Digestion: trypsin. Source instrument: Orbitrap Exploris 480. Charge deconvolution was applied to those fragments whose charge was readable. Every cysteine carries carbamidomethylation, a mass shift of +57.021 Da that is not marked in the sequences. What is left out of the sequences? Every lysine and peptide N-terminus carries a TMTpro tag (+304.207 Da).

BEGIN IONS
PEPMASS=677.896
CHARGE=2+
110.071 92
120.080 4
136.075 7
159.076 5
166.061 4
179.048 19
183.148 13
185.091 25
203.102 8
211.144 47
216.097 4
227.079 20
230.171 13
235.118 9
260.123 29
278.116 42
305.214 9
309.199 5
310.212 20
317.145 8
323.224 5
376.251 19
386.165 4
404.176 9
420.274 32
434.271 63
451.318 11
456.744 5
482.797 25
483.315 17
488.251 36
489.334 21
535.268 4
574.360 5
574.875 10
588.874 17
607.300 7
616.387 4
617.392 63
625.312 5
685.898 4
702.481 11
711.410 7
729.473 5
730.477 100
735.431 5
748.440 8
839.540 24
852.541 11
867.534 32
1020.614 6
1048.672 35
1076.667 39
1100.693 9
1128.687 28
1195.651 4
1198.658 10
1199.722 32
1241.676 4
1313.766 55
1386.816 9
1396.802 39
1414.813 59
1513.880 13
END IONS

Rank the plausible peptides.
AIQLHPLVC, very high

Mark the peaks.
110.071	H immonium
179.048	y1
183.148	internal-PL-CO
211.144	internal-PL
235.118	internal-HP
278.116	y2
305.214	tag ion
310.212	internal-PLV
376.251	b1
434.271	b5++
482.797	b6++
488.251	y4
489.334	b2
588.874	b8++
617.392	b3
625.312	y5
702.481	a4
730.477	b4
839.540	a5
867.534	b5